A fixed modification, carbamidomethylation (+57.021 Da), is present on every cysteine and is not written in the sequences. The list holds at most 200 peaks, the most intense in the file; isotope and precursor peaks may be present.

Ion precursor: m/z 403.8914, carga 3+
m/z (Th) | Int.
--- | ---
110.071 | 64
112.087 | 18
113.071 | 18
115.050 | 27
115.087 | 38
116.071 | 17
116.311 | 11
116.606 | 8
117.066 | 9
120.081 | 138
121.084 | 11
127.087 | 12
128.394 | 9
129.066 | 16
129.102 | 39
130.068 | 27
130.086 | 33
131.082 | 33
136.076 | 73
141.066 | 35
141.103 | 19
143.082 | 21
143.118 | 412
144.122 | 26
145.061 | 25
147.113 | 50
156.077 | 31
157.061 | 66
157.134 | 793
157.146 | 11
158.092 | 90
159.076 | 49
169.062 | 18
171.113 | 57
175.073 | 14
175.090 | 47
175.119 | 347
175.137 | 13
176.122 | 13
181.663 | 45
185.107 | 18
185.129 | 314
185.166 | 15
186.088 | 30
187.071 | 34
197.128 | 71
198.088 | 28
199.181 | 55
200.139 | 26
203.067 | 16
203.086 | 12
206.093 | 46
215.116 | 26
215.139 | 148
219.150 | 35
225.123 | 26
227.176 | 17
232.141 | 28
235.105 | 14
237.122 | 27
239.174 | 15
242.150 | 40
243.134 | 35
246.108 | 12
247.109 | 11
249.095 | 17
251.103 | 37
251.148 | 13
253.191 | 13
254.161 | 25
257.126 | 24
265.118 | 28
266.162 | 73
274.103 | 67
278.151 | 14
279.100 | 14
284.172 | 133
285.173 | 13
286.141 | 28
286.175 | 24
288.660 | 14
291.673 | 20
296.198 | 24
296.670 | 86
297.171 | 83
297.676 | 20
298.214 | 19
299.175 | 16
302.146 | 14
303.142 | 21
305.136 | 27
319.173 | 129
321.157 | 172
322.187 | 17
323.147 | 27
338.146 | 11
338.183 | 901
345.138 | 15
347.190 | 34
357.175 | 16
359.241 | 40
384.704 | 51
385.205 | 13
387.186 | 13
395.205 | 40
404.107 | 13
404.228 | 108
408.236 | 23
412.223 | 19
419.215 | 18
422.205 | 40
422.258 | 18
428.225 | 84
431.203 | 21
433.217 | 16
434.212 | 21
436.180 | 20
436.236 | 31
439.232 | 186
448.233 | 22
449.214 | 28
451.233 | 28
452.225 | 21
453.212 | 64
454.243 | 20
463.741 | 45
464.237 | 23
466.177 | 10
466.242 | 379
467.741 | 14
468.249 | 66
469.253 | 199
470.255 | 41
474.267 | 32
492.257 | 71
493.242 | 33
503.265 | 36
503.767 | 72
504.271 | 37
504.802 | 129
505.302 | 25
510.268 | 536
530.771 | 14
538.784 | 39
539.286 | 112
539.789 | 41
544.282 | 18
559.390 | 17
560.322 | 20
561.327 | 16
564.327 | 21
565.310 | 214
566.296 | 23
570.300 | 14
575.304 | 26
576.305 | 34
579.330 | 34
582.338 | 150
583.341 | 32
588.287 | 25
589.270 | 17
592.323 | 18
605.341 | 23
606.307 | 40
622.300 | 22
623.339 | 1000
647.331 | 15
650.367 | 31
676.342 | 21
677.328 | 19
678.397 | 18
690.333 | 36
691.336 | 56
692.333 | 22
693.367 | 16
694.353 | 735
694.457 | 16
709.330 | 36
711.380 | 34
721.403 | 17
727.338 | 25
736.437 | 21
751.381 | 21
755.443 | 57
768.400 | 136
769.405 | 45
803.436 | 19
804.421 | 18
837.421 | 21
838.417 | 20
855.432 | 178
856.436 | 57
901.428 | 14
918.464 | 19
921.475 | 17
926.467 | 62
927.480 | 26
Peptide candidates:
  GLLASGELGQHK (99%)
Modifications: none | Elemental formula: C52H88N16O17 | Monoisotopic mass: 1208.6513 Da | Mass error: +0.9 ppm | Share of listed intensity explained: 26% | Cleavages seen: 9 of 11 | From protein: Uncharacterized protein Rv1148c (Rv1148c, P9WM55) | Residues the ladder does not order: G1-L2, G9-Q10
Identified fragments:
147.113 y(1) +K
284.172 y(2) +H
469.253 y(4) +GQ
582.338 y(5) +L
291.673 y(5)²⁺
711.380 y(6) +E
768.400 y(7) +G
384.704 y(7)²⁺
855.432 y(8) +S
428.225 y(8)²⁺
926.467 y(9) +A
463.741 y(9)²⁺
171.113 b(2) +GL
129.102 y(1)-H2O
130.086 y(1)-NH3
266.162 y(2)-H2O
395.205 y(3)-NH3
452.225 y(4)-NH3
565.310 y(5)-NH3
693.367 y(6)-H2O
694.353 y(6)-NH3
347.190 y(6)-H2O²⁺
751.381 y(7)-NH3
837.421 y(8)-H2O
419.215 y(8)-H2O²⁺
143.118 a(2)
274.103 int SGE
323.147 int GQH
357.175 int GELG
387.186 int SGEL
110.071 H immonium
144.122 a(2)+i
285.173 y(2)+i
385.205 y(7)²⁺+i
470.255 y(4)+i
583.341 y(5)+i
769.405 y(7)+i
856.436 y(8)+i
Looks chimeric with: ALLATYR, charge 2, m/z 404.24; its peaks: y(1) 175.119, b(2) 185.129, b(3) 298.214, y(2) 338.183, y(3) 439.232, y(4) 510.268, y(6) 736.437

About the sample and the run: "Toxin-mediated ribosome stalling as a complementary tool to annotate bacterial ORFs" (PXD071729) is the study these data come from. The sample comes from Mycobacterium tuberculosis H37Rv. Cleaved with trypsin. Instrument: Orbitrap Eclipse.